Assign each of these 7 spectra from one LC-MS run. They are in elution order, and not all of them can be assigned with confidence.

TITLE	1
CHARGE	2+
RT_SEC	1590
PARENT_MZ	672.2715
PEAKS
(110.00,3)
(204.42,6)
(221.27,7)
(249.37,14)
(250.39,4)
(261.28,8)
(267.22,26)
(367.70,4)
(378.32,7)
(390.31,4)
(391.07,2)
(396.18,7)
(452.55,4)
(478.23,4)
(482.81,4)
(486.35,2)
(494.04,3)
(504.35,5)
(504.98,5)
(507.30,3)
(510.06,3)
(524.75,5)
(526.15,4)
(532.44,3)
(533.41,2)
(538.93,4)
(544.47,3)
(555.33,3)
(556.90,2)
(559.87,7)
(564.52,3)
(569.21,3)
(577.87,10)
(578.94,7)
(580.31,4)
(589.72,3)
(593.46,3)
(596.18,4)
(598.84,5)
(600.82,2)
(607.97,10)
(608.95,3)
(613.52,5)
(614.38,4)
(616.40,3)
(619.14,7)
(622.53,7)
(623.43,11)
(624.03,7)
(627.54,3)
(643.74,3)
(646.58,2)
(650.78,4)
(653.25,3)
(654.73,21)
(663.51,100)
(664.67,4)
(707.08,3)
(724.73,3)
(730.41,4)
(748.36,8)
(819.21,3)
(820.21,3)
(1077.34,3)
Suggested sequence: EHEEAEN(deam)NEGGK
Conf.: 80%
Other possibilities: EHEEAENN(deam)EGGK - 15%
Organism: Mus musculus
Fragment annotation (top candidate): [(261.28, "y3"), (390.31, "y4"), (504.35, "y5"), (748.36, "y7"), (607.97, "y11 2+"), (267.22, "b2"), (396.18, "b3"), (486.35, "y5-H2O"), (730.41, "y7-H2O"), (507.30, "b4-H2O"), (663.51, "prec-H2O 2+")]

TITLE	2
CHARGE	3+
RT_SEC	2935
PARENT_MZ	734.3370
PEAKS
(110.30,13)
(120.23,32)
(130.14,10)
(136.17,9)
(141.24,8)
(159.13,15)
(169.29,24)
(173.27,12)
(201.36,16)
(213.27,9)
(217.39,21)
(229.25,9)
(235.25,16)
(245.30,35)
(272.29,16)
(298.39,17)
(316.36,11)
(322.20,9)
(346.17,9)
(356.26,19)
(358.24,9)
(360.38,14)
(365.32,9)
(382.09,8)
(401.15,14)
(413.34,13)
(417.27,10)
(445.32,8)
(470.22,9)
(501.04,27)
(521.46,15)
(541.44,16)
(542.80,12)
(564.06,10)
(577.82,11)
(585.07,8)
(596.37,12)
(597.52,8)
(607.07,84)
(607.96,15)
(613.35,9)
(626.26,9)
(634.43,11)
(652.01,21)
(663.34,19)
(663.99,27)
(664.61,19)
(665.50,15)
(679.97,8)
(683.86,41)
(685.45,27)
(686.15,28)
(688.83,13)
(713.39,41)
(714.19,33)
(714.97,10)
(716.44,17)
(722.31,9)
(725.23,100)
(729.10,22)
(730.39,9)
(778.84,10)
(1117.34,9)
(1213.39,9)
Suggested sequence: GDVEEDETIPDSEQ(deam)DIRPR
Conf.: 50%
Other possibilities: GDVEEDETIPDSEQDIRPR picked at isotope +1 - 40%
Organism: Mus musculus
Fragment annotation (top candidate): [(541.44, "y4"), (607.07, "y10 2+"), (663.99, "y11 2+"), (778.84, "y13 2+"), (173.27, "b2"), (401.15, "b4"), (272.29, "y2 or b3")]

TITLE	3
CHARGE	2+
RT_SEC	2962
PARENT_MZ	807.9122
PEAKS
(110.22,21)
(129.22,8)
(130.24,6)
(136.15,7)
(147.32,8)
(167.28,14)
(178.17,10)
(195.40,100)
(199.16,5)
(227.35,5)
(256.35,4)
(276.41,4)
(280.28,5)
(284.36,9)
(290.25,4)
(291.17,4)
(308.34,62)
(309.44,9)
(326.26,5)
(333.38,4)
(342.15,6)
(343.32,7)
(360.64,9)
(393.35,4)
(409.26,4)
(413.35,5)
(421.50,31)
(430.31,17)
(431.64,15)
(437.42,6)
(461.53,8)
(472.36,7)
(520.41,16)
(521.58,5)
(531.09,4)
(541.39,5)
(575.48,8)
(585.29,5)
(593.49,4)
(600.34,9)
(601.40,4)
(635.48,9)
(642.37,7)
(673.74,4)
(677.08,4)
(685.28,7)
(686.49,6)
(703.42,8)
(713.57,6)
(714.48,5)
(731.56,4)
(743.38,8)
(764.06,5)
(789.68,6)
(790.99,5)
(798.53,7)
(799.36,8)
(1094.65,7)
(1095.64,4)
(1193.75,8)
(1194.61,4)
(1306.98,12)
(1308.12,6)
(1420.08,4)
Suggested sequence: GHILVDEFQNTNVK picked at isotope +1
Conf.: 70%
Other possibilities: GHILVDEFQ(deam)NTNVK - 10%
Organism: Mus musculus
Fragment annotation (top candidate): [(147.32, "y1"), (360.64, "y3"), (461.53, "y4"), (575.48, "y5"), (703.42, "y6"), (1094.65, "y9"), (1193.75, "y10"), (1306.98, "y11"), (1420.08, "y12"), (195.40, "b2"), (308.34, "b3"), (421.50, "b4"), (520.41, "b5"), (635.48, "b6"), (129.22, "y1-H2O"), (343.32, "y3-NH3"), (178.17, "b2-NH3"), (290.25, "b3-H2O"), (167.28, "a2"), (280.28, "a3"), (393.35, "a4"), (110.22, "H immonium"), (521.58, "b5 iso1"), (1095.64, "y9 iso1"), (1194.61, "y10 iso1"), (1308.12, "y11 iso1")]

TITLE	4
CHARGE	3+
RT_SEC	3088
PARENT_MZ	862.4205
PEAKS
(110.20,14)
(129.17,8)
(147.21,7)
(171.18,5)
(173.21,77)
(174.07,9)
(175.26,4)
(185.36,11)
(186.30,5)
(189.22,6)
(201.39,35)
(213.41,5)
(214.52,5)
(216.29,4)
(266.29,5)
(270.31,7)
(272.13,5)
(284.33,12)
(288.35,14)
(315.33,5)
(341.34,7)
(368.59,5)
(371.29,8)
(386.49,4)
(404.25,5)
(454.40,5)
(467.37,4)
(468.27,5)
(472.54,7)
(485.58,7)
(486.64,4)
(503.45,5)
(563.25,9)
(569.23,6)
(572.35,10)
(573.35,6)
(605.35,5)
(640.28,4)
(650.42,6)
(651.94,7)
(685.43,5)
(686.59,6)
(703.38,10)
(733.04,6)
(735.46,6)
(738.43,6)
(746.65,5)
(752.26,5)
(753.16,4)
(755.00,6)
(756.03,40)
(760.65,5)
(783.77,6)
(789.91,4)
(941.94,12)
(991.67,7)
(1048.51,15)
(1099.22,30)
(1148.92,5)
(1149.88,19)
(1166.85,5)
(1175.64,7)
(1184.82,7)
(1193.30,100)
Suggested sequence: SLSTTNVFAC(cam)SDRPTVIYSSN(deam)HK
Conf.: 45%
Other possibilities: SLSTTNVFAC(cam)SDR(cit)PTVIYSSNHK - 10%
Fragment annotation (top candidate): [(147.21, "y1"), (284.33, "y2"), (651.94, "y11 2+"), (941.94, "y16 2+"), (991.67, "y17 2+"), (1048.51, "y18 2+"), (1099.22, "y19 2+"), (1149.88, "y20 2+"), (1193.30, "y21 2+"), (201.39, "b2"), (288.35, "b3"), (703.38, "b7"), (266.29, "y2-H2O"), (468.27, "y4-H2O"), (270.31, "b3-H2O"), (371.29, "b4-H2O"), (685.43, "b7-H2O"), (173.21, "a2"), (110.20, "H immonium")]

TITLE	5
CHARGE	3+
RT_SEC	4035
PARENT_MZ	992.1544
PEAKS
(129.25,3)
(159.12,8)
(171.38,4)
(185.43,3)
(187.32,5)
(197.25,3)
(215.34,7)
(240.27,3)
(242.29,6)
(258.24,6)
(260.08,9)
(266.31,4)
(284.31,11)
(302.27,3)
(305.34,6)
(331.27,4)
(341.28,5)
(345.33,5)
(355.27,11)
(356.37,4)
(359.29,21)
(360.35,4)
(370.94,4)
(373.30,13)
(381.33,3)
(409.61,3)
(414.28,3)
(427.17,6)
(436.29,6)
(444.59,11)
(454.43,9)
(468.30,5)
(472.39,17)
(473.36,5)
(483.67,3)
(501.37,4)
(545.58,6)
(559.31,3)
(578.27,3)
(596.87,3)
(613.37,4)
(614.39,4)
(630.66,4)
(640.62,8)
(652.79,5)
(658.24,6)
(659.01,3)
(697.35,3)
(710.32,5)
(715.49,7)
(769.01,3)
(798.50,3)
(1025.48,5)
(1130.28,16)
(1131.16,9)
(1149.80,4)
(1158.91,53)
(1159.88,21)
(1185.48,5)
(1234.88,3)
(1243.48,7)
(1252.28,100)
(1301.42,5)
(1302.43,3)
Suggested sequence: ITSAVWGPLGEC(cam)VIAGHESGELN(deam)QYSAK
Conf.: 35%
Other possibilities: ITSAVWGPLGEC(cam)VIAGHESGELNQYSAK picked at isotope +1 - 30%; ITSAVWGPLGEC(cam)VIAGHESGELNQ(deam)YSAK - 20%
Fragment annotation (top candidate): [(305.34, "y3"), (468.30, "y4"), (1025.48, "y19 2+"), (1158.91, "y22 2+"), (1252.28, "y23 2+"), (215.34, "b2"), (302.27, "b3"), (373.30, "b4"), (472.39, "b5"), (715.49, "b7"), (129.25, "y1-H2O"), (197.25, "b2-H2O"), (284.31, "b3-H2O"), (355.27, "b4-H2O"), (454.43, "b5-H2O"), (769.01, "b15-H2O 2+"), (345.33, "a4"), (159.12, "W immonium"), (473.36, "b5 iso1")]

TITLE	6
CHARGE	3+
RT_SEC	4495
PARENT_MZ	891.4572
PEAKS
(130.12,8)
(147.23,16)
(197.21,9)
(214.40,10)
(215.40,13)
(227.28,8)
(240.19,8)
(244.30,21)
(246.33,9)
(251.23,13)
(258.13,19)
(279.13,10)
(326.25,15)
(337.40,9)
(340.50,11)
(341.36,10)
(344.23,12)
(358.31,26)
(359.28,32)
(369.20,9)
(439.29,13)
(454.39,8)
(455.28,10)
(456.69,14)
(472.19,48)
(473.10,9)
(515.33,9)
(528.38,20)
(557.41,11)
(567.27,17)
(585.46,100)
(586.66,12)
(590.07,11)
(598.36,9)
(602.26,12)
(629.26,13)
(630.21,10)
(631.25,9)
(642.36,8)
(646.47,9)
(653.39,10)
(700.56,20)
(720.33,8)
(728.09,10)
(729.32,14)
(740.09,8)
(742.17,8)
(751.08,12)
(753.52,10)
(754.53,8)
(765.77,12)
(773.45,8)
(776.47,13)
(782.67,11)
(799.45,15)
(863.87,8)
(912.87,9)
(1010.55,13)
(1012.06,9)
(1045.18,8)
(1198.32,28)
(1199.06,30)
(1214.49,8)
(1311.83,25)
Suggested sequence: DYVDHVSQVEPVDGVVLVDPELVK with a sodium ion in place of a proton (+21.982 Da); the site is not settled
Conf.: 90%
Other possibilities: none
Organism: Mus musculus
Fragment annotation: [(147.23, "y1"), (246.33, "y2"), (359.28, "y3"), (585.46, "y5"), (700.56, "y6"), (799.45, "y7"), (912.87, "y8"), (642.36, "y12 2+"), (740.09, "y14 2+"), (720.33, "y20 3+"), (279.13, "b2"), (515.33, "b4"), (646.47, "b11 2+"), (753.52, "b13 2+"), (1214.49, "b22 2+"), (130.12, "y1-NH3"), (251.23, "a2")]

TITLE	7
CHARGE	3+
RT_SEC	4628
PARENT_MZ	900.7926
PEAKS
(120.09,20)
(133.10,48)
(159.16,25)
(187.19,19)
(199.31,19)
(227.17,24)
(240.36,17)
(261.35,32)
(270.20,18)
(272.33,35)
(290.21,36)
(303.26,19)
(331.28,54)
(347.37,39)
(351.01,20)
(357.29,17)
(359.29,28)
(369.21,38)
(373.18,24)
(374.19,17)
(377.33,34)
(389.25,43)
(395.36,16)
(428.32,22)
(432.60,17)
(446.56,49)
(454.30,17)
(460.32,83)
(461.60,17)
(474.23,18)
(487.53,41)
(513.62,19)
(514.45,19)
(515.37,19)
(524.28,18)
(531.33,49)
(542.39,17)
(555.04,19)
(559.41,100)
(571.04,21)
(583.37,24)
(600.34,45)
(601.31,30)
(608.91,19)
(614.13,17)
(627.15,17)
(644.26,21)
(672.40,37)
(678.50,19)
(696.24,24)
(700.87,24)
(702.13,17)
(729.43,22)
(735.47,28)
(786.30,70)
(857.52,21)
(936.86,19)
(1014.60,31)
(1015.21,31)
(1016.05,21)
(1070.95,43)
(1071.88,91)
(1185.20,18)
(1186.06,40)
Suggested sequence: LGC(cam)EVLGVSVDSQFTHLAWINTPR picked at isotope +1
Conf.: 85%
Other possibilities: LGC(cam)EVLGVSVDSQ(deam)FTHLAWINTPR - 5%
Formula: C120H187N33O36S
Calculated mass: 2698.3537 Da
Backbone bonds with an ion: 14 of 23
Organism: Mus musculus
Fragment annotation (top candidate): [(272.33, "y2"), (187.19, "y3 2+"), (487.53, "y4"), (600.34, "y5"), (857.52, "y7"), (678.50, "y11 2+"), (786.30, "y13 2+"), (936.86, "y16 2+"), (1070.95, "y19 2+"), (1185.20, "y21 2+"), (331.28, "b3"), (460.32, "b4"), (559.41, "b5"), (672.40, "b6"), (729.43, "b7"), (608.91, "b12 2+"), (303.26, "a3"), (1014.60, "b10 or y18 2+"), (120.09, "F immonium"), (159.16, "W immonium")]

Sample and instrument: The biological source of the sample is Mus musculus. The study profiles the retinal proteome of three inherited retinal degeneration mouse models (rd10, RhoP23H/WT and Rpe65 knockout) against age- and sex-matched wild-type mice to find shared disease pathways and drug targets in retinitis pigmentosa. Cohorts were raised at two institutions and measured in three facilities with data-dependent or data-independent acquisition. The runs here are P23H heterozygous retinas from one data-dependent acquisition cohort. Recorded for this sample: material: retina; genotype: RhoP23H/WT heterozygous; health: retinitis pigmentosa model (autosomal dominant). Proteins were subjected to digestion with trypsin. Setup: Orbitrap Fusion Lumos, HCD. Low-resolution MS/MS; allow 0.5 m/z on fragment masses.